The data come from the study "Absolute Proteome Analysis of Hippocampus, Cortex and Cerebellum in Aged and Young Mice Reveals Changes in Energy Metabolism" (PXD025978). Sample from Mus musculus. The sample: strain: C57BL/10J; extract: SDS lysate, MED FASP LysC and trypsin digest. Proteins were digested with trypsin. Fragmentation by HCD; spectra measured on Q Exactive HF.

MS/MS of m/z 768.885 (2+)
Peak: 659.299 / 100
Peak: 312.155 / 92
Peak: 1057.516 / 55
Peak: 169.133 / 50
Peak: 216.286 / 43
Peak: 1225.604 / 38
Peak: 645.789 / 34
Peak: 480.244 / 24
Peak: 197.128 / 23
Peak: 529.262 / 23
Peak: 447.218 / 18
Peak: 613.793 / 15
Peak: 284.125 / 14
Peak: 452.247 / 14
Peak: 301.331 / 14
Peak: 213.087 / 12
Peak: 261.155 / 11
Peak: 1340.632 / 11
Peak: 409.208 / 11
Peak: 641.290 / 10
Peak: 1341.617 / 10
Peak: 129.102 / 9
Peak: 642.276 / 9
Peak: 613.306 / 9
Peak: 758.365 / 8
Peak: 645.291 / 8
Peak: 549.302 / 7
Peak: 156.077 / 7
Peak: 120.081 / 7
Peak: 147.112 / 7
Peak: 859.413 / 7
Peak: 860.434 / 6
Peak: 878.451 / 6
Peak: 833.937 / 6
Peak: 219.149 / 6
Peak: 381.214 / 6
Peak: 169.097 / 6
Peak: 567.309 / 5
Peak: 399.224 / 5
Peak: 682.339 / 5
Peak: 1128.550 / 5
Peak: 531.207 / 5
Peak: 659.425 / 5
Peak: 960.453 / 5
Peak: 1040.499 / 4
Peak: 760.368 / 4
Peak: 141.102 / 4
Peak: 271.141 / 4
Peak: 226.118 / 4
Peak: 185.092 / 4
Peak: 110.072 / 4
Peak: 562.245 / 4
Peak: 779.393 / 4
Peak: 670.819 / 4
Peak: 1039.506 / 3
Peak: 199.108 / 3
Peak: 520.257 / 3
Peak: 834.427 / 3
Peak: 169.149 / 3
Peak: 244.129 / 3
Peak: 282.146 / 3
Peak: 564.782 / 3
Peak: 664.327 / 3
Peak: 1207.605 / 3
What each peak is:
y6 659.299
b3 312.155
y10 1057.516
a2 169.133
y12 1225.604
b5 480.244
b2 197.128
y10++ 529.262
y4 447.218
int(DPA) 284.125
a5 452.247
int(DP) 213.087
y2 261.155
y13 1340.632
b4 409.208
y6-H2O 641.290
y1-H2O 129.102
y6-NH3 642.276
y12++ 613.306
y7 758.365
y1 147.112
y8 859.413
a4 381.214
int(PA) 169.097
int(PAPTTV) 567.309
int(PTTV) 399.224
y11 1128.550
y9 960.453
precursor-NH3++ 760.368
int(PA-CO) 141.102
int(DP-CO) 185.092
y5 562.245
b8 779.393
y13++ 670.819
y10-H2O 1039.506
int(PT) 199.108
y10-H2O++ 520.257
y2-NH3 244.129
y11++ 564.782
Peptide call: PVDPAPTTVPDGENK
Reliability: fairly high
Formula: C66H105N17O25
Calculated mass: 1535.7468 Da
Explained intensity: 74%
Cleavages seen: 12 of 14
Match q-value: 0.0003
Protein match: Thioredoxin-related transmembrane protein 2 (Tmx2, Q9D710)
Position in protein: 278-292
Taxon: Mus musculus
Precursor neutral mass: 1535.755 Da
Order not fixed by the main ion series: P1-V2, G12-E13